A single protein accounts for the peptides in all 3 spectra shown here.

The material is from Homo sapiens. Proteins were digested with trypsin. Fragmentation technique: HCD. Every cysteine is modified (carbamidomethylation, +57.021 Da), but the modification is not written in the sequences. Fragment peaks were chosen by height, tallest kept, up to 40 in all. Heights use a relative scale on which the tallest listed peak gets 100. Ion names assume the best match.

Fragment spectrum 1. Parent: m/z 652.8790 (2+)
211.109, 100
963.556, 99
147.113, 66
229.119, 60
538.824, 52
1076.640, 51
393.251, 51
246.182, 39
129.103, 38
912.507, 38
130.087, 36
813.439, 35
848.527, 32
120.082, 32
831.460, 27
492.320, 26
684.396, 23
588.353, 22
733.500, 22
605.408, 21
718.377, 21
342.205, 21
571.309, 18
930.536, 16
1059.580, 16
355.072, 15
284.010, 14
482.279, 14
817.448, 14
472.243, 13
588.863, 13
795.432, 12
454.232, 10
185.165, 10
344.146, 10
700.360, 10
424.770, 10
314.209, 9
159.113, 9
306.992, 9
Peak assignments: [(147.113, "y1"), (246.182, "y2"), (393.251, "y3"), (492.320, "y4"), (605.408, "y5"), (733.500, "y6"), (848.527, "y7"), (424.770, "y7^2+"), (963.556, "y8"), (482.279, "y8^2+"), (1076.640, "y9"), (538.824, "y9^2+"), (588.353, "y10^2+"), (229.119, "b2"), (342.205, "b3"), (700.360, "b6"), (813.439, "b7"), (912.507, "b8"), (1059.580, "b9"), (129.103, "y1-H2O"), (130.087, "y1-NH3"), (211.109, "b2-H2O"), (795.432, "b7-H2O"), (571.309, "b10-NH3^2+"), (314.209, "a3"), (344.146, "internal LDD"), (472.243, "internal LDDK"), (120.082, "F immonium")]
Top hit: [+42.0106]-SVLDDKLVFVK 0.99

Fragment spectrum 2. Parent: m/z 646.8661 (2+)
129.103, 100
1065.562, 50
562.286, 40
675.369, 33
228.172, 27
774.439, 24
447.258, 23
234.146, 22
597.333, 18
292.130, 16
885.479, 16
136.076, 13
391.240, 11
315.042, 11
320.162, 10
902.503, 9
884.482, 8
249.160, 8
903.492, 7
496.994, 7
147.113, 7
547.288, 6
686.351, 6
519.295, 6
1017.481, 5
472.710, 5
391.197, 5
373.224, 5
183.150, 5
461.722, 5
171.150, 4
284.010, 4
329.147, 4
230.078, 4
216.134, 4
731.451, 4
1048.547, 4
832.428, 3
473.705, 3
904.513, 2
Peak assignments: [(147.113, "y1"), (234.146, "y2"), (447.258, "y4"), (562.286, "y5"), (675.369, "y6"), (774.439, "y7"), (902.503, "y8"), (1065.562, "y9"), (597.333, "y10^2+"), (228.172, "b2"), (519.295, "b4"), (731.451, "b6"), (129.103, "y1-H2O"), (216.134, "y2-H2O"), (884.482, "y8-H2O"), (885.479, "y8-NH3"), (373.224, "b3-H2O"), (230.078, "internal N[+0.9840]N"), (292.130, "internal YQ"), (329.147, "internal N[+0.9840]NV"), (391.197, "internal YQV"), (136.076, "Y immonium")]
Top hit: VKYQVIN[+0.9840]NVSK 0.95

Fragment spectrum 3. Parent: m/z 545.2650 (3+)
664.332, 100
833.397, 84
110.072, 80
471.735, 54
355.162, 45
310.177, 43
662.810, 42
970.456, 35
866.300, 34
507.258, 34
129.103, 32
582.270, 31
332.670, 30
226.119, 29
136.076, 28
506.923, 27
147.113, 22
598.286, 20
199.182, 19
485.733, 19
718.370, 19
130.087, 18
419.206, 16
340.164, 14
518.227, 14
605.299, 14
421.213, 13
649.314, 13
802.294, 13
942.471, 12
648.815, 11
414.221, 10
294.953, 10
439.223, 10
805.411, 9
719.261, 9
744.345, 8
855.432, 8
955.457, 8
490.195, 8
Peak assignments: [(147.113, "y1"), (310.177, "y2"), (439.223, "y3"), (664.332, "y5"), (332.670, "y5^2+"), (506.923, "y12^3+"), (419.206, "b3"), (582.270, "b4"), (340.164, "b5^2+"), (833.397, "b7"), (970.456, "b8"), (485.733, "b8^2+"), (598.286, "b10^2+"), (662.810, "b11^2+"), (744.345, "b12^2+"), (129.103, "y1-H2O"), (130.087, "y1-NH3"), (421.213, "y3-H2O"), (226.119, "internal PQ"), (355.162, "internal PQE"), (518.227, "internal PQEY"), (110.072, "H immonium"), (136.076, "Y immonium"), (507.258, "y12^3+ iso1")]
Top hit: DFRYPPGHPQEYK 0.99

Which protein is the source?
Anoctamin-6 (ANO6, Q4KMQ2).

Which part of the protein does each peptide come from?
SVLDDKLVFVK (115-125), VKYQVINNVSK (219-229), DFRYPPGHPQEYK (810-822).

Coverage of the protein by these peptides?
35 of 910 residues, which is 4%.